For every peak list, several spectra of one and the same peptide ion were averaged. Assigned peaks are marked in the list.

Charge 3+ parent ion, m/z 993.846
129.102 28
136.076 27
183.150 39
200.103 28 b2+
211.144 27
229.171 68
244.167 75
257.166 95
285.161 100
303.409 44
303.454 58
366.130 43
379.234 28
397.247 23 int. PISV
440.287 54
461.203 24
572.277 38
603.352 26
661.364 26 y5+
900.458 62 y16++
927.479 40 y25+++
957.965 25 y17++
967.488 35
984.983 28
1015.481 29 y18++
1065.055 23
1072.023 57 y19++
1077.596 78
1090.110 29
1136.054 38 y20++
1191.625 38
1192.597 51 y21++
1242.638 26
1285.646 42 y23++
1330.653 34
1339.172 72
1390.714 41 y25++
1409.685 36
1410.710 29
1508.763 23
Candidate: AQPISVIQIDDPNNPGEKMSLAPFIER (prob. 90%)
Molecular formula: C131H211N35O42S
Theoretical neutral mass: 2978.5172 Da
Share of listed intensity explained: 27%
Cleavages seen: 9 of 26
From protein: Uncharacterized protein YebY (yebY, P64506)
Location: 82-108
Order not fixed by the main ion series: A1-Q2, P3-I4, S5-V6, P12-A22, P23-R27

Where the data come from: The sample originates from Escherichia coli. Fragmentation was carried out by HCD.